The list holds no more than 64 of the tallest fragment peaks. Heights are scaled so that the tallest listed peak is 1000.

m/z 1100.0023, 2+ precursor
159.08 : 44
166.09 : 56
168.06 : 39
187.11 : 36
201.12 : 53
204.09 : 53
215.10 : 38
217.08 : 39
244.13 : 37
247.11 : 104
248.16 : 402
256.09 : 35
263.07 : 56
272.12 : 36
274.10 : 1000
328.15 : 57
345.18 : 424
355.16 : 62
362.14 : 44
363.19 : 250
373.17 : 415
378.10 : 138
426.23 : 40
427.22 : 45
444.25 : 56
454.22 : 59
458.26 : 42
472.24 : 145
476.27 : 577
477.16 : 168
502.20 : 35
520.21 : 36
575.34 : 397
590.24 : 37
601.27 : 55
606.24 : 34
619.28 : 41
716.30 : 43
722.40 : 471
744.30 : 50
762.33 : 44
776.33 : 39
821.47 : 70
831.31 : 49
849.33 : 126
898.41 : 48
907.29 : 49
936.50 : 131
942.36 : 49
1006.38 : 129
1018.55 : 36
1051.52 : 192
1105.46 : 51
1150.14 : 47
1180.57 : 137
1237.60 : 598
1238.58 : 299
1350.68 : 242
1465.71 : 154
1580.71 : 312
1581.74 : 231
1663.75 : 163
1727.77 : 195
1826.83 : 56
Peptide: TGDVVM(+15.99)DDLGEDDVFVLDTK, probability 0.99
Formula: C93H147N21O38S; Precursor error: -1.6 ppm; Share of listed intensity explained: 81%; Bonds covered: 17 of 19; Protein match: Actin-modulator (MEDL_13851, A0A8S3QXW2); Taxon: Mytilus edulis
Identified fragments:
m/z 159.08: b2
m/z 187.11: int DV-28
m/z 215.10: int DV
m/z 217.08: int DT
m/z 247.11: int VM(+15.99)
m/z 248.16: y2
m/z 256.09: b3-18
m/z 263.07: int M(+15.99)D
m/z 272.12: int GDV
m/z 274.10: b3
m/z 345.18: y3-18
m/z 355.16: b4-18
m/z 362.14: int VM(+15.99)D
m/z 363.19: y3
m/z 373.17: b4
m/z 378.10: int M(+15.99)DD
m/z 444.25: a5
m/z 454.22: b5-18
m/z 458.26: y4-18
m/z 472.24: b5
m/z 476.27: y4
m/z 477.16: int VM(+15.99)DD
m/z 575.34: y5
m/z 601.27: b6-18
m/z 619.28: b6
m/z 716.30: b7-18
m/z 722.40: y6
m/z 821.47: y7
m/z 831.31: b8-18
m/z 849.33: b8
m/z 936.50: y8
m/z 1051.52: y9
m/z 1180.57: y10
m/z 1237.60: y11
m/z 1350.68: y12
m/z 1465.71: y13
m/z 1580.71: y14
m/z 1727.77: y15
m/z 1826.83: y16

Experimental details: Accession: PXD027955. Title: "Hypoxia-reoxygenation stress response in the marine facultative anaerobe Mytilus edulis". Taxonomy: Mytilus edulis. The sample: material: digestive gland mitochondria; extract: phosphoprotein enrichment; treatment: normoxic control. Enzymatic digestion was performed using trypsin. For these measurements the instrument was Q Exactive.